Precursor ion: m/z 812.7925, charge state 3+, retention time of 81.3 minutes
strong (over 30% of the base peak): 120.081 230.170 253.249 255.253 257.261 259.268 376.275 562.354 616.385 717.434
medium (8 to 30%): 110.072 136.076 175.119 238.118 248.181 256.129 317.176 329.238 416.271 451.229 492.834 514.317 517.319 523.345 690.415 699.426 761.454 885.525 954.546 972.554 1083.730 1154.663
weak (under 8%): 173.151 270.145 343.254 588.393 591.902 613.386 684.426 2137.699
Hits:
* (+229.16)-VSTVTPASISFLQDAGAWK(+229.16) - 99%
Modifications: a TMT 6/10/11-plex tag on the N-terminus and a TMT 6/10/11-plex tag on K19 | Chemical formula: C106[13C]8H180N24[15N]2O32 | Mass error: +3.7 ppm | Explained intensity: 52% | Cleavages seen: 11 of 18 | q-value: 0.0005 | Species: Pisum sativum
Annotation:
mz,ion
120.081,imm(F)
230.170,intact tag
238.118,int. PAS-18
256.129,int. PAS
270.145,int. TPA
329.238,b1
376.275,y1
416.271,b2
517.319,b3
562.354,y2
588.393,a4
616.385,b4
690.415,y4
699.426,b5-18
717.434,b5
761.454,y5
885.525,b7
954.546,b8-18
972.554,b8
1154.663,b10-18

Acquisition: The sample was taken from Lathyrus oleraceus subsp. oleraceus. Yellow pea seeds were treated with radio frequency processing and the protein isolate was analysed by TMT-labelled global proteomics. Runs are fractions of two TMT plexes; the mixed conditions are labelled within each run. Conditions of this sample: material: seed protein isolate. Enzyme: trypsin. Recorded on Q Exactive.